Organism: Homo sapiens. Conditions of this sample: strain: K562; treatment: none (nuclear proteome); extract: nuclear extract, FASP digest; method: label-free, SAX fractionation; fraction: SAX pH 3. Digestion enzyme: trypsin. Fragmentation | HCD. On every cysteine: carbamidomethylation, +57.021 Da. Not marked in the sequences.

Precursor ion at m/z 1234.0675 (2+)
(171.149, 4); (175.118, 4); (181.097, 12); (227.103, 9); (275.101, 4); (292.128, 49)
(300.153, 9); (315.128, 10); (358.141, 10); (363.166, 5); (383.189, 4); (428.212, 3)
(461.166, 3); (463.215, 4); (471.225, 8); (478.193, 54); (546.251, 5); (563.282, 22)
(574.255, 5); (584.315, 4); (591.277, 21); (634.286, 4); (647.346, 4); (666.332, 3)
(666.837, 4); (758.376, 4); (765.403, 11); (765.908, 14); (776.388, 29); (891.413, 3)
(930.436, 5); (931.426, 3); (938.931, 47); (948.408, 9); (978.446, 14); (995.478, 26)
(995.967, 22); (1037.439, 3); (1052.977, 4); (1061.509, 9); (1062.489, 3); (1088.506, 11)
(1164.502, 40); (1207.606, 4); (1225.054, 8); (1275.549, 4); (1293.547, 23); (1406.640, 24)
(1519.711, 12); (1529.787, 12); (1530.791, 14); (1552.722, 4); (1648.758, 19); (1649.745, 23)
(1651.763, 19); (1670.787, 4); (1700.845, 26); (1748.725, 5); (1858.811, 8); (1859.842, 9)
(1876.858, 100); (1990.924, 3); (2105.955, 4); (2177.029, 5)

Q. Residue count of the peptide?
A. It has 21 residues.

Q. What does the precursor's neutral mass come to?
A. That works out to 2466.120 Da: (m/z − 1.00728) × 2.

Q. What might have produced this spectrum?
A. YQADIPEMLLEGESDEREQSK
Match confidence: very strong

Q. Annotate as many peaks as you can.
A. y5 at 647.35 | y6 at 776.39 | y7 at 891.41 | y8 at 978.45 | y10 at 1164.50 | y11 at 1293.55 | y12 at 1406.64 | y13 at 1519.71 | y16 at 1876.86 | y16²⁺ at 938.93 | y17²⁺ at 995.48 | y18²⁺ at 1052.98 | y19²⁺ at 1088.51 | b2 at 292.13 | b3 at 363.17 | b4 at 478.19 | b5 at 591.28 | b8 at 948.41 | y6-H2O at 758.38 | y11-H2O at 1275.55 | y16-NH3 at 1859.84 | b2-NH3 at 275.10 | b4-NH3 at 461.17 | b5-NH3 at 574.26 | a5 at 563.28 | precursor-H2O²⁺ at 1225.05 | int(PE) at 227.10 | int(ADI) at 300.15 | int(QAD) at 315.13 | int(PEM) at 358.14 | int(QADI) at 428.21 | int(IPEM) at 471.23 | int(PEMLL) at 584.32

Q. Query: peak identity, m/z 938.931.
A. The ion observed at m/z 938.931 is y16²⁺. It represents the last 16 residues (PEMLLEGESDEREQSK), charge 2+.

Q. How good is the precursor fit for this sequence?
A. Since the calculated m/z is 1234.0683, the error works out to -0.6 ppm.

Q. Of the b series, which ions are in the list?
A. b2, b3, b4, b5 and b8.

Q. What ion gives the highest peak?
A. m/z 1876.858, ion y16, the last 16 residues (PEMLLEGESDEREQSK), charge 1+.